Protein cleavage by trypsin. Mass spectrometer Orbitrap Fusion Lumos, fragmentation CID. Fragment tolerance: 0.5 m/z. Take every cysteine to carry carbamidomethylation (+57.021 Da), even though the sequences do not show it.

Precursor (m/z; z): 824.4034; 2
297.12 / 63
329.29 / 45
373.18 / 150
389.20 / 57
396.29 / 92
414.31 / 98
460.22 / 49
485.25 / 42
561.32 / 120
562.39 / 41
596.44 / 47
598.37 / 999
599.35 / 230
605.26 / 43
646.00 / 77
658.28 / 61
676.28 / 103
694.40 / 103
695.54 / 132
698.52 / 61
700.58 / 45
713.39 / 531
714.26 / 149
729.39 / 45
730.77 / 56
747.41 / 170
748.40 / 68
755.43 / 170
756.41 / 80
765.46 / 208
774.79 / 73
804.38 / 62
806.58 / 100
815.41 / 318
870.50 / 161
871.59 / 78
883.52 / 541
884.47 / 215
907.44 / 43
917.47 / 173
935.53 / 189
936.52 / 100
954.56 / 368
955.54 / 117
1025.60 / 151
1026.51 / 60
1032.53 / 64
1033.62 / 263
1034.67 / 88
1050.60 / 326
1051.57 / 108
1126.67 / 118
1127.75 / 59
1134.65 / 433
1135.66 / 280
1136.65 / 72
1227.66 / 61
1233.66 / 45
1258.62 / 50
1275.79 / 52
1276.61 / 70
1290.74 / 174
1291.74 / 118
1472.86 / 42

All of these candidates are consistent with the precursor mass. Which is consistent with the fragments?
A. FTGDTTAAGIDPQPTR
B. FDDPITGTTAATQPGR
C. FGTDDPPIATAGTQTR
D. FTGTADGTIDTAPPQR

Answer: A

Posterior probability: 99%
Marked peaks: 373.18 (y3), 598.37 (y5), 599.35 (y5 iso1), 605.26 (b6-18), 676.28 (b7-18), 694.40 (b7), 700.58 (y14^2), 713.39 (y6), 714.26 (y6 iso1), 747.41 (b8-18), 765.46 (b8), 804.38 (b9-18), 815.41 (precursor-18^2), 883.52 (y8), 884.47 (y8 iso1), 907.44 (a10), 917.47 (b10-18), 935.53 (b10), 954.56 (y9), 955.54 (y9 iso1), 1025.60 (y10), 1026.51 (y10 iso1), 1032.53 (b11-18), 1050.60 (b11), 1051.57 (b11 iso1), 1126.67 (y11), 1127.75 (y11 iso1), 1227.66 (y12), 1258.62 (b13-17), 1275.79 (b13)